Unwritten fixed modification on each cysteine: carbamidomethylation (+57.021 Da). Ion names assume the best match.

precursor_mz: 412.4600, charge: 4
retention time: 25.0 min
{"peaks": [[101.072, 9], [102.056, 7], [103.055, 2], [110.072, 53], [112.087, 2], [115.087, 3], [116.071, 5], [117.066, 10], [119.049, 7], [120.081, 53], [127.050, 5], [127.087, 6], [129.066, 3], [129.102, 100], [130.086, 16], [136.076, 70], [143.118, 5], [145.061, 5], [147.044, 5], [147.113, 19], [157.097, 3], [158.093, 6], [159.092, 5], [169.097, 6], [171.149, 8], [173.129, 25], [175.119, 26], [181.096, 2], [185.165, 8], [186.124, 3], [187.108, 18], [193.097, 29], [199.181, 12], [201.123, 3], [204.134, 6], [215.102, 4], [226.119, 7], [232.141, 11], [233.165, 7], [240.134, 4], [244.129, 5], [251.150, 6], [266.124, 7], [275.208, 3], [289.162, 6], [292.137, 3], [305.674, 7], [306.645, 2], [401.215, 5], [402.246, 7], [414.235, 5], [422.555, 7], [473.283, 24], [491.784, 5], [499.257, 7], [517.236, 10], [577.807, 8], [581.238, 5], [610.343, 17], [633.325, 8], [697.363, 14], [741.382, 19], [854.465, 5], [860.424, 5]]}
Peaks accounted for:
y1 +R	175.12
y2 +N	289.16
y3 +I	402.25
y4 +A	473.28
y5 +H	610.34
y5 2+	305.67
y6 +M	741.38
y7 +I	854.47
y8 2+ +K	491.78
y10 2+ +GD	577.81
b2 +GS	145.06
y1-NH3	158.09
y11-NH3 2+	633.33
b2-H2O	127.05
a2	117.07
GDKI internal	414.24
imm(Q)	101.07
imm(H)	110.07
imm(R-NH3)	112.09
imm(Y)	136.08
Proposed sequence: GSGYQGDKIMHAINR (90%)
PTMs: none; Elemental formula: C69H111N23O22S; Calculated mass: 1645.7995 Da; Precursor mass error: +6.9 ppm; Share of listed intensity explained: 39%; Protein's organism: Homo sapiens; Order not fixed by the main ion series: G1-S2, G3-Q5, G6-D7

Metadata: The biological material was derived from Homo sapiens. Peptides were generated by digestion with trypsin. Precursor fragmentation: HCD.